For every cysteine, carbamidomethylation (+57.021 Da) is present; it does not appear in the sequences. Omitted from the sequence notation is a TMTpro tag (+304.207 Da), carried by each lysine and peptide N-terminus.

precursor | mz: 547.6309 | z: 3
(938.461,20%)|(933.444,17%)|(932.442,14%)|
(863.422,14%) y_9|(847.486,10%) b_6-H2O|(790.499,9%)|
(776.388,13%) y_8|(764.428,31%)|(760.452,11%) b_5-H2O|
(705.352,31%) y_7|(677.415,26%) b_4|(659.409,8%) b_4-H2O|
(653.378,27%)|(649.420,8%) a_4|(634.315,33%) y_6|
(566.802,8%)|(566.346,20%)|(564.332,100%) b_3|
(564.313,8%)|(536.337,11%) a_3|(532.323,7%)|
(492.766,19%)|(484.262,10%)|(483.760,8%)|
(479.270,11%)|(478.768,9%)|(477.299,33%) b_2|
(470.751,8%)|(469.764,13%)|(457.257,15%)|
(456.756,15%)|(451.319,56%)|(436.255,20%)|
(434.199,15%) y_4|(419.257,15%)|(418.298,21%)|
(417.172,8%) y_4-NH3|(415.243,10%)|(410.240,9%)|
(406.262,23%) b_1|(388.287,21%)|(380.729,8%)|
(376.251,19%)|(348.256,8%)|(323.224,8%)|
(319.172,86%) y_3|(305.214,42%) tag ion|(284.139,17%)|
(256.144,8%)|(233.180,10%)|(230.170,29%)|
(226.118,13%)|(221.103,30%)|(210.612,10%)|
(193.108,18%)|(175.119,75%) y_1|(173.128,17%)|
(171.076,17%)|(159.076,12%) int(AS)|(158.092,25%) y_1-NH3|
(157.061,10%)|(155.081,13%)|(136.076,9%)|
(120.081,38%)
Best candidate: TASLTSAASIDGSR (prob. 99%)
PTMs: only the fixed ones
Calculated monoisotopic mass: 1639.8702 Da
Bonds covered: 11 of 13
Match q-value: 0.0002
Source protein: Protein NDRG2 (Ndrg2, Q8VBU2)
Residues: 330-343
Protein's organism: Rattus norvegicus
Observed mass: 1639.871 Da
Residues whose order the peaks leave open: S9-I10, G12-S13

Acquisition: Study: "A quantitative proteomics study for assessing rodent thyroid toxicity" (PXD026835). Material from Rattus norvegicus was analysed. Recorded for this sample: strain: Wistar (RjHan:WI), male; material: liver; fraction: 2. Protein cleavage by trypsin. For these measurements the instrument was Q Exactive HF and fragmentation was done by HCD.